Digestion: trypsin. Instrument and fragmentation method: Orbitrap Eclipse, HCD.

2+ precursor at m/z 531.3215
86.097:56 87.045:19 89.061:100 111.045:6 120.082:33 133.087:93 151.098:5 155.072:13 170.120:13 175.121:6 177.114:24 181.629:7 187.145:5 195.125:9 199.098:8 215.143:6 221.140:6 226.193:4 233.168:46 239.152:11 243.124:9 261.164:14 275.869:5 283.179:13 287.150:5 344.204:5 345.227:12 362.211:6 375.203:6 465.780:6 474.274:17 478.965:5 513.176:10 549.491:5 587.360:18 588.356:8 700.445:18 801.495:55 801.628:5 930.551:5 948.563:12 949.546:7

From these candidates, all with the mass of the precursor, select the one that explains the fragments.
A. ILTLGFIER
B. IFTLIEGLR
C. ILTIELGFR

Choose B, IFTLIEGLR. Matched fragment ions of the b and y series: 2 for A, 9 for B and 2 for C.

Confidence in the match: very strong
Peak identities: 175.121 is y1 | 345.227 is y3 | 474.274 is y4 | 587.360 is y5 | 700.445 is y6 | 801.495 is y7 | 948.563 is y8 | 261.164 is b2 | 362.211 is b3 | 930.551 is y8-H2O | 465.780 is y8-H2O²⁺ | 344.204 is b3-H2O | 233.168 is a2 | 187.145 is int. TL-CO | 215.143 is int. TL | 86.097 is imm(L/I) | 120.082 is imm(F)